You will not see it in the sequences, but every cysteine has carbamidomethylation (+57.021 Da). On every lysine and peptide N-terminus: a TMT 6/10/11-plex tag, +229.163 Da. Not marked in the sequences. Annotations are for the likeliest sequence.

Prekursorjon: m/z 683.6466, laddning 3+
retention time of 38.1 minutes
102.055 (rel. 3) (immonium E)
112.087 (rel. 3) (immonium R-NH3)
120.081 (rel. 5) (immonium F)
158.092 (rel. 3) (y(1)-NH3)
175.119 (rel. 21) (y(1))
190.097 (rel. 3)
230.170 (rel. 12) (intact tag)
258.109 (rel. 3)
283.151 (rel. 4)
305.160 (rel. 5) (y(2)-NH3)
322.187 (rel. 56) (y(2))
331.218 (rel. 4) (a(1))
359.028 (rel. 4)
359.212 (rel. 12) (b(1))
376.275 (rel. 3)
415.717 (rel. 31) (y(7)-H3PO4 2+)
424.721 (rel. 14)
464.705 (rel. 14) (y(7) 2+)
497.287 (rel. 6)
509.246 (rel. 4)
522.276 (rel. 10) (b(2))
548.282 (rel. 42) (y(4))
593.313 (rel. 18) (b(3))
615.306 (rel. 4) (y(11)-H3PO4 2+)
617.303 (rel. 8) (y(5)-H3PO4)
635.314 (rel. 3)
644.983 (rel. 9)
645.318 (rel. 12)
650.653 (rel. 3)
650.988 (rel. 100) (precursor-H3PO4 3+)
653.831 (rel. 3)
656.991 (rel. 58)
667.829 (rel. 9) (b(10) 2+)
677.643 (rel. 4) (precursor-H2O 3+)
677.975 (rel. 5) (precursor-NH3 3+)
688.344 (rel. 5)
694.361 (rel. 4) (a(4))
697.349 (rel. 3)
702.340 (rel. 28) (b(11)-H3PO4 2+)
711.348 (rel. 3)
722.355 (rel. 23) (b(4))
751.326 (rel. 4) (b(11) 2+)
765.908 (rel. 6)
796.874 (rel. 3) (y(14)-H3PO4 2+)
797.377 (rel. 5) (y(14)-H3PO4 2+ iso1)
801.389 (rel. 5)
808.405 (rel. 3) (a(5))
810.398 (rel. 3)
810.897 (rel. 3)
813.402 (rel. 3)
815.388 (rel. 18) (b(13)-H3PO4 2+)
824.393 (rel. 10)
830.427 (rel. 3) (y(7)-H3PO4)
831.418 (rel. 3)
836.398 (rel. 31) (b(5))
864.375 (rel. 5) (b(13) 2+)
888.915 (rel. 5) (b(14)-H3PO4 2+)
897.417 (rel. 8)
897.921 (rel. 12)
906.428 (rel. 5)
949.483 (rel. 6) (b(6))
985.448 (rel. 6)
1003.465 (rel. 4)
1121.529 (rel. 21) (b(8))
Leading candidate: EYAENIGDGRS[+79.9663]PEFR
Confidence: 99%
Competing matches: none in contention
Formula: C82[13C]4H131N23[15N]O32P; Error: -1.2 ppm; Bond coverage: 11 of 14; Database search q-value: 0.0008; Source protein: Beta-catenin-like protein 1 (CTNNBL1, Q8WYA6); Taxon: Homo sapiens; Neutral mass: 2047.918 Da

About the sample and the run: The material is from Homo sapiens. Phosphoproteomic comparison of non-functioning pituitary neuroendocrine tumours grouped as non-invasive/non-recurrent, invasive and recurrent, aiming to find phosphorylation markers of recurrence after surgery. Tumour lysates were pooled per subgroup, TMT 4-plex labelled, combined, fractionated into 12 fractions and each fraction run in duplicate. Sample conditions: material: pituitary tumour tissue; clinical group: non-functioning pituitary tumour; extract: TiO2 phosphopeptide enrichment; tmt channels: non-invasive/non-recurrent (126), invasive (127, 129), recurrent (130); fraction: bRPLC fraction 2. Digestion protease: trypsin. These are HCD spectra acquired on LTQ Orbitrap.